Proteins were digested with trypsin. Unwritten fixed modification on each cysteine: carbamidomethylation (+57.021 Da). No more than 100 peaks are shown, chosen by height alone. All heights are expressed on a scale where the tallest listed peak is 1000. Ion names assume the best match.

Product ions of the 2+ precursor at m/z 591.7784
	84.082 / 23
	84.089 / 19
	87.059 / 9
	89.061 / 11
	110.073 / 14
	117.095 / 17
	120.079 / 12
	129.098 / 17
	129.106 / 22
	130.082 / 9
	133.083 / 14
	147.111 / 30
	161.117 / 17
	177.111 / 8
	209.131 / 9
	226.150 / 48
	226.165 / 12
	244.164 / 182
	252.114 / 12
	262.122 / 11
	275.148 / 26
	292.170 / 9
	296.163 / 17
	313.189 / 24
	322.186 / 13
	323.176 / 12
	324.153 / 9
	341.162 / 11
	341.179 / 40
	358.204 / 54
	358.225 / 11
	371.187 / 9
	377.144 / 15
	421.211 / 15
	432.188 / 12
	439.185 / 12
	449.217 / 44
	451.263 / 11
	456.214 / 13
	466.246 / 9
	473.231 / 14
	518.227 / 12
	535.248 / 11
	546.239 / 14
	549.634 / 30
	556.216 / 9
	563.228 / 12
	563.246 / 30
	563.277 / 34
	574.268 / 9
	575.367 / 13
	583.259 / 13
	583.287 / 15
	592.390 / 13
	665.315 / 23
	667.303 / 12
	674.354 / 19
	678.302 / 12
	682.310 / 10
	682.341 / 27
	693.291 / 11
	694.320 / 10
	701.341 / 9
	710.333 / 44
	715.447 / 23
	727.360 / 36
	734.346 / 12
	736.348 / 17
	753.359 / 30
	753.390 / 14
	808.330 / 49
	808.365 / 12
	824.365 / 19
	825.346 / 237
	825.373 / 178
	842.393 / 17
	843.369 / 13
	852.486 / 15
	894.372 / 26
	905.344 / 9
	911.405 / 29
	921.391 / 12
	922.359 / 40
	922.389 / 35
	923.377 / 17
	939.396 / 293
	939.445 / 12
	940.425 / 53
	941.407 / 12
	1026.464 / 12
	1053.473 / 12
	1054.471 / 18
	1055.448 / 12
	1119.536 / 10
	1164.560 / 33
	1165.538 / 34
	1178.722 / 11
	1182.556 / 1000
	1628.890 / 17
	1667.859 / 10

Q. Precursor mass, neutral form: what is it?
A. 1181.542 Da [(m/z − 1.00728) × 2].

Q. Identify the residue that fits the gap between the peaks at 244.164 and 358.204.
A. Gap: 114.040 | Match: asparagine (N) | Residue mass: 114.043

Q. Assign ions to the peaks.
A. 147.111 is y1 | 244.164 is y2 | 358.204 is y3 | 473.231 is y4 | 734.346 is y6 | 432.188 is y7^2 | 1026.464 is y8 | 449.217 is b3 | 563.246 is b4 | 710.333 is b5 | 825.346 is b6 | 939.396 is b7 | 129.098 is y1-H2O | 130.082 is y1-NH3 | 226.150 is y2-H2O | 341.179 is y3-NH3 | 456.214 is y4-NH3 | 546.239 is b4-NH3 | 693.291 is b5-NH3 | 808.330 is b6-NH3 | 921.391 is b7-H2O | 922.359 is b7-NH3 | 292.170 is a2 | 421.211 is a3 | 911.405 is a7 | 583.259 is parent-NH3^2 | 1182.556 is parent | 377.144 is int NFD | 84.082 is imm. K-NH3 | 120.079 is imm. F | 923.377 is b7-NH3 iso1

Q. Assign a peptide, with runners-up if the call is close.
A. RYENFDNPK, 99%

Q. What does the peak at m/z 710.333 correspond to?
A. At m/z 710.333 the ion is b5, which denotes the first 5 residues (RYENF), charge 1+.

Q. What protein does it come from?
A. Threonine synthase (thrC, O24924, Helicobacter pylori), residues 75 to 83.